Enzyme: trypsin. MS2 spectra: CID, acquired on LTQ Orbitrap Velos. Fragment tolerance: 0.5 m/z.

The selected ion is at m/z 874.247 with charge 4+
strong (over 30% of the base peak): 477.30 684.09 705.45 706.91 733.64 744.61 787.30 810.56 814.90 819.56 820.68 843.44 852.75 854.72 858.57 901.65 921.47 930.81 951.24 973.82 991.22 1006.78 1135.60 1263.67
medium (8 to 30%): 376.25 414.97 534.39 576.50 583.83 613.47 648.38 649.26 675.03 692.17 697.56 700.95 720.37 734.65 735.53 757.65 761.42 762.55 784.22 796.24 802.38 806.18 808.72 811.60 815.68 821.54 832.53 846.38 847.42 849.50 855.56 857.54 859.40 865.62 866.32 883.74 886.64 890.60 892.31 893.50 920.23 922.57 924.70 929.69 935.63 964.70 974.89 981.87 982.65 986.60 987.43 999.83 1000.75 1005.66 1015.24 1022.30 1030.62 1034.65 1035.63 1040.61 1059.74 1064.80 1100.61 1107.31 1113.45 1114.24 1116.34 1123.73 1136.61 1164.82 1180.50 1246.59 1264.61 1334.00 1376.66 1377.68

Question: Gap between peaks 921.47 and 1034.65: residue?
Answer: The two peaks differ by 113.18; this matches leucine or isoleucine (L/I), residue mass 113.08.

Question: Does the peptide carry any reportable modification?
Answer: Yes, the peptide is modified: a TMT 6/10/11-plex tag on the N-terminus, a TMT 6/10/11-plex tag on K4 and a TMT 6/10/11-plex tag on K28.

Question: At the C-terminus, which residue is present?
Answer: Lysine, written K.

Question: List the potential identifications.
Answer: [TMT6plex]-GSPK[TMT6plex]PAAVEAVTAAGSQHIQTLTDEVTK[TMT6plex]
Estimated probability: 0.99

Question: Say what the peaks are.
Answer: 376.25 = y1, 477.30 = y2, 576.50 = y3, 705.45 = y4, 921.47 = y6, 1034.65 = y7, 1135.60 = y8, 1263.67 = y9, 1376.66 = y10, 964.70 = y16^2, 1015.24 = y17^2, 1064.80 = y18^2, 1164.82 = y20^2, 414.97 = b4^2, 534.39 = b7^2, 583.83 = b8^2, 648.38 = b9^2, 684.09 = b10^2, 819.56 = b13^2, 991.22 = b17^2, 1059.74 = b18^2, 706.91 = b18^3, 1116.34 = b19^2, 744.61 = b19^3, 787.30 = b20^3, 858.57 = b22^3, 930.81 = b24^3, 973.82 = b25^3, 1006.78 = b26^3, 802.38 = y5-H2O, 733.64 = b11^2 or y19^3, 922.57 = y6 isotope, 1035.63 = y7 isotope, 1136.61 = y8 isotope, 1264.61 = y9 isotope

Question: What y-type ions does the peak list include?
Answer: y1, y2, y3, y4, y6, y7, y8, y9, y10, y16, y17, y18 and y20.